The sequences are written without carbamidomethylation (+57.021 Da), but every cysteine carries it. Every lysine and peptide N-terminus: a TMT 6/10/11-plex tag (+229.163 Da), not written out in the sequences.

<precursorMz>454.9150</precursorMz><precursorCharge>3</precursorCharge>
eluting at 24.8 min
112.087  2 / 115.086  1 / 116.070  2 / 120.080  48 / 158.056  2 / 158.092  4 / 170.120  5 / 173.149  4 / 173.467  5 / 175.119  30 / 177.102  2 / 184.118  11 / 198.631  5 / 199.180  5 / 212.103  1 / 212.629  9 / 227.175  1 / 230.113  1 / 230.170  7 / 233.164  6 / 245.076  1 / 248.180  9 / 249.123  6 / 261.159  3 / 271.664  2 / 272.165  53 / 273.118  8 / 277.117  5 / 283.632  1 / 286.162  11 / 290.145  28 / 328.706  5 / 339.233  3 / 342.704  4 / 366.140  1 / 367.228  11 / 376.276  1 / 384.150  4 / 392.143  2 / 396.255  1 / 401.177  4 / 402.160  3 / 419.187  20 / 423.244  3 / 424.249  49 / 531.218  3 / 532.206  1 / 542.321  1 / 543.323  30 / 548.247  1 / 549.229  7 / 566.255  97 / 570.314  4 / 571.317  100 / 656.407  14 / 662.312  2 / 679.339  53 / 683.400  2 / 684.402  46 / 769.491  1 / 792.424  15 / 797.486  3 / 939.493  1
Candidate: HGFLIFEDR
Reliability: 0.99
PTMs: only the fixed ones | Precursor error: -4.6 ppm | Share of listed intensity explained: 85% | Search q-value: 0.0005 | Source protein: Orotidine 5'-phosphate decarboxylase (CTHT_0006880, G0RYJ1) | Species: Chaetomium thermophilum | Precursor neutral mass: 1361.723 Da | Stretches of unproven order: none
Marked peaks: [(571.317, "b_3"), (566.255, "y_4"), (679.339, "y_5"), (424.249, "b_2"), (120.080, "immonium F"), (684.402, "b_4"), (175.119, "y_1"), (543.323, "a_3"), (290.145, "y_2"), (419.187, "y_3"), (792.424, "y_6"), (656.407, "a_4"), (367.228, "b_1"), (286.162, "b_3^2"), (184.118, "b_1^2"), (212.629, "b_2^2"), (273.118, "y_2-17"), (230.170, "cleaved tag"), (549.229, "y_4-17"), (249.123, "internal FE-28"), (233.164, "internal FL-28"), (199.180, "internal LI-28"), (277.117, "internal FE"), (158.092, "y_1-17"), (401.177, "y_3-18"), (342.704, "b_4^2"), (339.233, "a_1"), (797.486, "b_5"), (402.160, "y_3-17"), (261.159, "internal FL"), (392.143, "internal FED"), (662.312, "y_5-17"), (112.087, "immonium R-17"), (283.632, "y_4^2"), (548.247, "y_4-18"), (227.175, "internal LI"), (245.076, "internal ED"), (396.255, "a_2"), (939.493, "y_7"), (769.491, "a_5")]

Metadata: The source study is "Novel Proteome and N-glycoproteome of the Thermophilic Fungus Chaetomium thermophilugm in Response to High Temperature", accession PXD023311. Source organism: Thermochaetoides thermophila. Protease for the digest: trypsin. Spectra were recorded on Q Exactive Plus using HCD fragmentation.